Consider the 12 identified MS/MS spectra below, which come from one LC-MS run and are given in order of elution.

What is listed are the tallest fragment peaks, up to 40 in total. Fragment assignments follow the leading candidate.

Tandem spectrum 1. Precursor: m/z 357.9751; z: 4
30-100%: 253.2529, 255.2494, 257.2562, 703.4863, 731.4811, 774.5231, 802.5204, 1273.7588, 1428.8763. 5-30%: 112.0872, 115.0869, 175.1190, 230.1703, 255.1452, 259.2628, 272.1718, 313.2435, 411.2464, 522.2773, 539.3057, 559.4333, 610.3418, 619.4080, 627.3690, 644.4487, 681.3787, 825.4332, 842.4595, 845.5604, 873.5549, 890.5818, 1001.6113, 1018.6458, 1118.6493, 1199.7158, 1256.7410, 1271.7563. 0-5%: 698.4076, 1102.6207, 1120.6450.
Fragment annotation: imm R-NH3 (112.0872); y1 (175.1190); whole tag (230.1703); y2-NH3 (255.1452); y2 (272.1718); y3-NH3 (411.2464); y4-NH3 (539.3057); a1 (559.4333); y5-NH3 (610.3418); y5 (627.3690); b2 (644.4487); y6-NH3 (681.3787); y6 (698.4076); a3 (703.4863); b3 (731.4811); a4 (774.5231); b4 (802.5204); y8-NH3 (825.4332); y8 (842.4595); a5 (845.5604); b5 (873.5549); b6 (1001.6113); precursor (1428.8763)
Potential peptides:
  (tmt)-K(tmt)GSAAQRPR - 0.99
Mods: a TMT 6/10/11-plex tag on the N-terminus and a TMT 6/10/11-plex tag on K1
Precursor mass error: -1.0 ppm
Bond coverage: 8 of 8
Observed mass: 1427.871 Da

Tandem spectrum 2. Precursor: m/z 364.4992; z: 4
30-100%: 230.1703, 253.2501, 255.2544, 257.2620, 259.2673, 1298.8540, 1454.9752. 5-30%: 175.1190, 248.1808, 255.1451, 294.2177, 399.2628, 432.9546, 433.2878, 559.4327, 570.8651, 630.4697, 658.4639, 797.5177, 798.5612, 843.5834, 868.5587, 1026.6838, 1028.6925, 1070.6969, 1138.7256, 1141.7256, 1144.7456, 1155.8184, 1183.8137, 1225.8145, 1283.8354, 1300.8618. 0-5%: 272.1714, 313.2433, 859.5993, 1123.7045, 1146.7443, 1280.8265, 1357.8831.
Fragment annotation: y1 (175.1190); whole tag (230.1703); y2-NH3 (255.1451); y2 (272.1714); b1++ (294.2177); y5++ (399.2628); a1 (559.4327); a2 (630.4697); b2 (658.4639); y5 (797.5177); y6 (868.5587); a5 (1155.8184); b5 (1183.8137); precursor (1454.9752)
Potential peptides:
  (tmt)-K(tmt)APAK(tmt)PR - 0.90
Mods: a TMT 6/10/11-plex tag on the N-terminus, a TMT 6/10/11-plex tag on K1 and a TMT 6/10/11-plex tag on K5
Precursor mass error: -1.7 ppm
Bond coverage: 4 of 6
Observed mass: 1453.968 Da

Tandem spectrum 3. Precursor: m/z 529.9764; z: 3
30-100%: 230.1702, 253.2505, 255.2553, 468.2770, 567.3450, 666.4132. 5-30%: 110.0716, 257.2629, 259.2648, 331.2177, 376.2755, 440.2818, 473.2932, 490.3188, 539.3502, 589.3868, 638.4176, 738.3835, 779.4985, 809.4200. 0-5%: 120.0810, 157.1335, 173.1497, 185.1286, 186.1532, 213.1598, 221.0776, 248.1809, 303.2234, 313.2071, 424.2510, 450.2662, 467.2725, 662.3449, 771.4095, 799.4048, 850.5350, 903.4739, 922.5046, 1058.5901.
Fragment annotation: imm H (110.0716); int LA-CO (157.1335); int LA (185.1286); int VL (213.1598); whole tag (230.1702); a1 (303.2234); b1 (331.2177); y1 (376.2755); a2 (440.2818); b2-H2O (450.2662); b2 (468.2770); y2-NH3 (473.2932); y2 (490.3188); a3 (539.3502); b3 (567.3450); y3 (589.3868); a4 (638.4176); b4 (666.4132); y4 (738.3835); b5 (779.4985); y5 (809.4200); b6 (850.5350); y6 (922.5046)
Potential peptides:
  [+229.1629]-THVVLAC[+45.9877]VNK[+229.1629] - 0.90
From protein: Proteasome subunit alpha type-6 (KIW84_060180, A0A9D4W288)
Protein positions: 72-81
Observed mass: 1586.907 Da

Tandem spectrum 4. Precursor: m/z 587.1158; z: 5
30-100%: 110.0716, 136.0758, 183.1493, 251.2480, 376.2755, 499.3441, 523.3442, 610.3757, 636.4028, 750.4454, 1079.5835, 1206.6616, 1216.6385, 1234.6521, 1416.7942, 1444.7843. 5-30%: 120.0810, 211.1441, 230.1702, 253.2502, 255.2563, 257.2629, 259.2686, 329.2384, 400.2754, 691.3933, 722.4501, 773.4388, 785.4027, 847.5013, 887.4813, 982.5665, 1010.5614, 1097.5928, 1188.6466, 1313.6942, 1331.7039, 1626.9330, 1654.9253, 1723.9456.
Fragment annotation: imm H (110.0716); imm F (120.0810); imm Y (136.0758); int PL-CO (183.1493); int PL (211.1441); whole tag (230.1702); b1 (329.2384); y1 (376.2755); b2 (400.2754); b3 (499.3441); y2 (523.3442); y3 (610.3757); b4 (636.4028); a5 (722.4501); b5 (750.4454); y4 (773.4388); b6 (847.5013); y5 (887.4813); a7 (982.5665); b7 (1010.5614); b8-H2O (1079.5835); b8 (1097.5928); a9 (1206.6616); b9-H2O (1216.6385); b9 (1234.6521); b10-H2O (1313.6942); b10 (1331.7039); a11 (1416.7942); b11 (1444.7843); a13 (1626.9330); b13 (1654.9253)
Potential peptides:
  [+229.1629]-VAVHNPYSHPLPIC[+45.9877]QINYSFK[+229.1629] - 0.90
From protein: Water stress and hypersensitive response domain-containing protein (KIW84_045346, A0A9D5AWM0)
Protein positions: 45-65
Observed mass: 2930.543 Da

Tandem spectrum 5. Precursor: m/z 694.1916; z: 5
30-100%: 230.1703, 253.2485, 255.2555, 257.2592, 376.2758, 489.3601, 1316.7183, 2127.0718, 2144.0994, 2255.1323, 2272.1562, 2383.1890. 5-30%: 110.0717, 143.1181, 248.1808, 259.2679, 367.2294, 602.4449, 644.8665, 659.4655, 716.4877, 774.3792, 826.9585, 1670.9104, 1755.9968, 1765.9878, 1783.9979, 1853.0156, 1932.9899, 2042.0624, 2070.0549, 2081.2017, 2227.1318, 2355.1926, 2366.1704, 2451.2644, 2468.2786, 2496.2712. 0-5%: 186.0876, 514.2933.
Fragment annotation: imm H (110.0717); int AN (186.0876); whole tag (230.1703); b1 (367.2294); y1 (376.2758); y2 (489.3601); b2 (514.2933); y3 (602.4449); y4 (659.4655); y5 (716.4877); b4 (774.3792); b11-H2O++ (826.9585); b7 (1316.7183); b11 (1670.9104); a12 (1755.9968); b12-H2O (1765.9878); b12 (1783.9979); b13 (1932.9899); a14 (2042.0624); b14 (2070.0549); b15 (2127.0718); a16 (2227.1318); b16 (2255.1323); a17 (2355.1926); b17-NH3 (2366.1704); b17 (2383.1890); a18 (2468.2786); b18 (2496.2712)
Potential peptides:
  [+229.1629]-HFMEANK[+229.1629]PVASIC[+45.9877]HGQQILAAGGLLK[+229.1629] - 0.90
From protein: Protein DJ-1 D (KIW84_054138, A0A9D4WV12)
Protein positions: 300-325
Observed mass: 3465.922 Da

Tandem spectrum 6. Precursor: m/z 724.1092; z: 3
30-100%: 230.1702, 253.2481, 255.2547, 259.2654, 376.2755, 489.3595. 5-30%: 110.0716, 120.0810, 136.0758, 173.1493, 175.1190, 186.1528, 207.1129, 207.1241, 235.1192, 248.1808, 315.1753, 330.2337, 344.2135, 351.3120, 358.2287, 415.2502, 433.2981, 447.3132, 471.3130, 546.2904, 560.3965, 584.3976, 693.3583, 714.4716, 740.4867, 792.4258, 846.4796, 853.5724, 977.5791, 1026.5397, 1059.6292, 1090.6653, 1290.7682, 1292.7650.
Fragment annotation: imm H (110.0716); imm F (120.0810); whole tag (230.1702); y1 (376.2755); y2 (433.2981); y5 (714.4716); b8 (1059.6292)
Potential peptides:
  (tmt)-SSLSLTLQHFLPLAGK(tmt) - 0.90
Mods: a TMT 6/10/11-plex tag on the N-terminus and a TMT 6/10/11-plex tag on K16
Precursor mass error: +6.0 ppm
Bond coverage: 4 of 15
Observed mass: 2169.306 Da
Probable co-eluting peptide: (tmt)-QLLVGLVSSFR/2 at m/z 724.45, with y1 (175.1190); b2 (471.3130); b3 (584.3976); b5 (740.4867); b6 (853.5724); y9 (977.5791); y10 (1090.6653)

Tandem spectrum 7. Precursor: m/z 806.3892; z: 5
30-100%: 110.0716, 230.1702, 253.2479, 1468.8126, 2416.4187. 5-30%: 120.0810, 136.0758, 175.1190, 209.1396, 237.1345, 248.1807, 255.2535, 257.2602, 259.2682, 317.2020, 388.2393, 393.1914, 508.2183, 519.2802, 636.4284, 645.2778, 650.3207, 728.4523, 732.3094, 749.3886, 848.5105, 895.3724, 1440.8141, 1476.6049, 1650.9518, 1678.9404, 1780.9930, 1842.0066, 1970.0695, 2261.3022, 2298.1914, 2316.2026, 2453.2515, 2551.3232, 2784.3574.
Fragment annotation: imm H (110.0716); imm F (120.0810); imm Y (136.0758); y1 (175.1190); int HV-CO (209.1396); whole tag (230.1702); int HV (237.1345); b1 (317.2020); b2 (388.2393); y3 (393.1914); y4 (508.2183); b3 (519.2802); y5 (645.2778); b4 (650.3207); y6 (732.3094); b5 (749.3886); y7 (895.3724); a9 (1440.8141); b9 (1468.8126); y12 (1476.6049); a11 (1650.9518); b11 (1678.9404); b12 (1842.0066); b13 (1970.0695); b16-H2O (2298.1914); b16 (2316.2026); b17 (2453.2515); b20-H2O (2784.3574)
Potential peptides:
  [+229.1629]-SAMMVQSFK[+229.1629]PIYQMSQHVC[+45.9877]TFALYSHDMSR - 0.90
From protein: Oil body-associated protein 2A (KIW84_015179, A0A9D5BQ22)
Protein positions: 34-63
Observed mass: 4026.910 Da

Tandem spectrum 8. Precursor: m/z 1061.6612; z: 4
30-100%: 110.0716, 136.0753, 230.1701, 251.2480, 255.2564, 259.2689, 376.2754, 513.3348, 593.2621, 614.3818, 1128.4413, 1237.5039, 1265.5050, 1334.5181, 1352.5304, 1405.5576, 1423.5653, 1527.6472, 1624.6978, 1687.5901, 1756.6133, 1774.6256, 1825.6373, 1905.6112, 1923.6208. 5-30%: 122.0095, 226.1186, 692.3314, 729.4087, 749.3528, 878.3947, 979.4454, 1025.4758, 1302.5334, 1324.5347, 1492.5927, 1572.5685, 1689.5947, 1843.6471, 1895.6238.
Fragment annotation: imm H (110.0716); imm Y (136.0753); int PQ (226.1186); whole tag (230.1701); y1 (376.2754); y2 (513.3348); b3 (593.2621); y3 (614.3818); b4 (692.3314); y4 (729.4087); b5 (749.3528); b6 (878.3947); b7 (979.4454); y6 (1025.4758); b8 (1128.4413); a9 (1237.5039); b9 (1265.5050); y8 (1302.5334); a10 (1324.5347); b10-H2O (1334.5181); b10 (1352.5304); b11-H2O (1405.5576); b11 (1423.5653); y10 (1527.6472); b12 (1572.5685); y11 (1624.6978); b13 (1687.5901); b14-H2O (1756.6133); b14 (1774.6256); a15 (1895.6238); b15-H2O (1905.6112); b15 (1923.6208)
Potential peptides:
  [+229.1629]-C[+45.9877]VDVGETC[+45.9877]HSAC[+45.9877]DSC[+45.9877]IC[+45.9877]ALSYPPQC[+45.9877]QC[+45.9877]FDTHK[+229.1629] - 0.90
Observed mass: 4242.616 Da

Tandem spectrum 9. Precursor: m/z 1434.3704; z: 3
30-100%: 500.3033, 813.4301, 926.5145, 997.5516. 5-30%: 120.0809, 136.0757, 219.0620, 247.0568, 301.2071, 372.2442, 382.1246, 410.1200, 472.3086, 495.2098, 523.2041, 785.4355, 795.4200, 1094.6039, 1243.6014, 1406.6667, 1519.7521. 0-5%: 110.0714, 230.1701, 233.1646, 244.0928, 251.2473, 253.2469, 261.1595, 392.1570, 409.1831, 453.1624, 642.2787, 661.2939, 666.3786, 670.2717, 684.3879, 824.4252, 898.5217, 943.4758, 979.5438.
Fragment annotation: imm H (110.0714); imm F (120.0809); imm Y (136.0757); int PC[+45.9877]-CO (219.0620); whole tag (230.1701); int LF-CO (233.1646); int QD (244.0928); int PC[+45.9877] (247.0568); int LF (261.1595); b1 (301.2071); b2 (372.2442); int PC[+45.9877]Y (410.1200); int DSSY (453.1624); a3 (472.3086); b3 (500.3033); int PC[+45.9877]YL (523.2041); b5-H2O (666.3786); int PC[+45.9877]YLF (670.2717); b5 (684.3879); a6 (785.4355); b6-H2O (795.4200); b6 (813.4301); y9-CH4SO (824.4252); a7 (898.5217); b7 (926.5145); b8-H2O (979.5438); b8 (997.5516); b9 (1094.6039); b10 (1243.6014); b11 (1406.6667); b12 (1519.7521)
Potential peptides:
  [+229.1629]-AAQPSEIAPC[+45.9877]YLFLASLQDSSYFTGQVLHPNGGM[+15.9949]IVNA - 0.90
From protein: NADPH-dependent aldehyde reductase 1 (KIW84_040221, A0A9D4X4R2)
Protein positions: 256-293
Observed mass: 4300.089 Da

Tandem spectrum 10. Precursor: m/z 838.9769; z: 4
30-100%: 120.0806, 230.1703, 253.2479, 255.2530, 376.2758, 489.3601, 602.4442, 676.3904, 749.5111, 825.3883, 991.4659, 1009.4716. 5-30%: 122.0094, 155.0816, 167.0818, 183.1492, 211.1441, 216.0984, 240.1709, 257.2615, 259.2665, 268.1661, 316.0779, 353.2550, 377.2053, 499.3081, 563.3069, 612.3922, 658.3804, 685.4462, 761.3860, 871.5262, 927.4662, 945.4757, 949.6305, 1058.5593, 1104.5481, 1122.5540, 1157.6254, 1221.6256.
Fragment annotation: imm F (120.0806); int GP (155.0816); int PI-CO (183.1492); int PI (211.1441); int QS (216.0984); whole tag (230.1703); int LGP (268.1661); y1 (376.2758); b1 (377.2053); y2 (489.3601); b3-CH4SO (499.3081); b3 (563.3069); y3 (602.4442); b4-CH4SO (612.3922); b4-H2O (658.3804); b4 (676.3904); y4 (749.5111); b5-CH4SO (761.3860); b5 (825.3883); b7-CH4SO (945.4757); y6 (949.6305); b7-H2O (991.4659); b7 (1009.4716); b8-CH4SO (1058.5593); b8-H2O (1104.5481); b8 (1122.5540); b9-CH4SO (1157.6254); b9 (1221.6256)
Potential peptides:
  [+229.1629]-M[+15.9949]VSIC[+45.9877]PSLVLGPILQSTTNASSLFLIK[+229.1629] - 0.90
From protein: NAD-dependent epimerase/dehydratase domain-containing protein (KIW84_076980, A0A9D4VZ76)
Protein positions: 186-212
Observed mass: 3351.878 Da

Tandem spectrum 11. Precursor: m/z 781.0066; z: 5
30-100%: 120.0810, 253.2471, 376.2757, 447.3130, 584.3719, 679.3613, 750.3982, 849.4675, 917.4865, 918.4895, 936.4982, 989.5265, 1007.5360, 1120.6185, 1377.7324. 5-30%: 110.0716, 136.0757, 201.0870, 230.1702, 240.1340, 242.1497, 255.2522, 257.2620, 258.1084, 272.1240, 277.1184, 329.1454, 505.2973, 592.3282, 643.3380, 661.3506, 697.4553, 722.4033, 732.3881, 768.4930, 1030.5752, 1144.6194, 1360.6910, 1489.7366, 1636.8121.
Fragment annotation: imm H (110.0716); imm F (120.0810); imm Y (136.0757); int EA (201.0870); whole tag (230.1702); int LQ (242.1497); int QE (258.1084); int EAA (272.1240); int FE (277.1184); int QEA (329.1454); y1 (376.2757); y2 (447.3130); b2 (505.2973); y3 (584.3719); b3 (592.3282); b4-H2O (661.3506); b4 (679.3613); y4 (697.4553); a5 (722.4033); b5-H2O (732.3881); b5 (750.3982); y5 (768.4930); b6 (849.4675); y6 (917.4865); b7-H2O (918.4895); b7 (936.4982); b8-H2O (989.5265); b8 (1007.5360); y7 (1030.5752); b9 (1120.6185); y8 (1144.6194); y10 (1360.6910); b11 (1377.7324); y11 (1489.7366); y12 (1636.8121)
Potential peptides:
  [+229.1629]-FQSSAVSALQEAAEAYLVGLFEDTNLC[+45.9877]AIHAK[+229.1629] - 0.90
Observed mass: 3899.997 Da

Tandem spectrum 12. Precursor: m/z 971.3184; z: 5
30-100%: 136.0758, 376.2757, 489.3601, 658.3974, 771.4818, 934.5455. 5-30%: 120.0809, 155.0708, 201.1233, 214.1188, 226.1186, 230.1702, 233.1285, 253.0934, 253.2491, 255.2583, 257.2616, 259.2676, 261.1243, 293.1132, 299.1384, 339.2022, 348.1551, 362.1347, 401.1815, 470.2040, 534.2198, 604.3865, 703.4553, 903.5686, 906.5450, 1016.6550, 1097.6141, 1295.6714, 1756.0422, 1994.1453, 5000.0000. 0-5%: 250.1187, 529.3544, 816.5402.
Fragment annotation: imm F (120.0809); imm Y (136.0758); int SL (201.1233); int VN (214.1188); int PQ (226.1186); whole tag (230.1702); int PY-CO (233.1285); int HD (253.0934); int PY (261.1243); int YE (293.1132); int LPQ (339.2022); int PYS (348.1551); y1 (376.2757); y2 (489.3601); b3 (529.3544); int PYSAD (534.2198); y3 (604.3865); b4 (658.3974); y4 (703.4553); b5 (771.4818); y5 (816.5402); y6 (903.5686); a6 (906.5450); b6 (934.5455); y7 (1016.6550); b7 (1097.6141); b9-H2O (1295.6714)
Potential peptides:
  [+229.1629]-VSLELYYESLC[+45.9877]PYSADFIVNYLPQIFQHDLLSIVDLK[+229.1629] - 0.90
From protein: Gamma-interferon-inducible lysosomal thiol reductase (KIW84_054389, A0A9D4WSX6)
Protein positions: 31-67
Observed mass: 4851.556 Da

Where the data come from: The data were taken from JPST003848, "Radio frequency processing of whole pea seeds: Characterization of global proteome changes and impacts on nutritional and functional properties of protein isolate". The biological material was derived from Lathyrus oleraceus subsp. oleraceus. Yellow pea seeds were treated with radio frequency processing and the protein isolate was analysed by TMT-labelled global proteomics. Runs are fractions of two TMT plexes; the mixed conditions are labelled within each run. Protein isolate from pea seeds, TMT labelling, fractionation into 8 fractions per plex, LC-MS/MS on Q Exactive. The sample: material: seed protein isolate. The protease here was trypsin. Which instrument? Q Exactive.